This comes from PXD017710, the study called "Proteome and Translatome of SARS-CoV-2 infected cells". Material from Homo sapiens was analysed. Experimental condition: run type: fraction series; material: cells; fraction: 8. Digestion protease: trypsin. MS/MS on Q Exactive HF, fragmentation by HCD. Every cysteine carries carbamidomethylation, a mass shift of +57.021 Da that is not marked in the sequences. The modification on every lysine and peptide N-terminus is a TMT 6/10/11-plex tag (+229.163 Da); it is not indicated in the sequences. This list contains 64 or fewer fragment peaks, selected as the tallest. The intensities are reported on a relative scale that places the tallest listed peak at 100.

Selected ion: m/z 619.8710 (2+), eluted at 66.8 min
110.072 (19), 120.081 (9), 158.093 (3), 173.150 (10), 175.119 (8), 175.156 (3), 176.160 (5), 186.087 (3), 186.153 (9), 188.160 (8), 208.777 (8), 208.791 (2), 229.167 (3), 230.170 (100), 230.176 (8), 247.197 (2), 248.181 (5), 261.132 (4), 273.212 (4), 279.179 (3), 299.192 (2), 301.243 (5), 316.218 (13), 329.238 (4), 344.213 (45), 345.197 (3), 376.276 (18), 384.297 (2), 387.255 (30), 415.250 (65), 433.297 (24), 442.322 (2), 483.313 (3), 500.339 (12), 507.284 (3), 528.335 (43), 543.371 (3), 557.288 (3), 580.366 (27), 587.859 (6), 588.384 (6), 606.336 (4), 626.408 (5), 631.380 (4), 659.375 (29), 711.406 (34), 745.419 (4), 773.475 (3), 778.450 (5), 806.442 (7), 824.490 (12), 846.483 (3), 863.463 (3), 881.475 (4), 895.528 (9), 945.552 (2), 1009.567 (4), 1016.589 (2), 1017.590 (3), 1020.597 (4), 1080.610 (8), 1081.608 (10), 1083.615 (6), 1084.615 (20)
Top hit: NAIMFGK
Match confidence: confident
Formula: C51[13C]8H97N11[15N]2O13S
Precursor mass error: +1.3 ppm
Bonds covered: 6 of 6
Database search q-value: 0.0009
Fragment ions:
120.081,imm(F)
230.170,cleaved tag
316.218,a1
344.213,b1
376.276,y1
387.255,a2
415.250,b2
433.297,y2
500.339,a3
528.335,b3
580.366,y3
631.380,a4
659.375,b4
711.406,y4
778.450,a5
806.442,b5
824.490,y5
863.463,b6
895.528,y6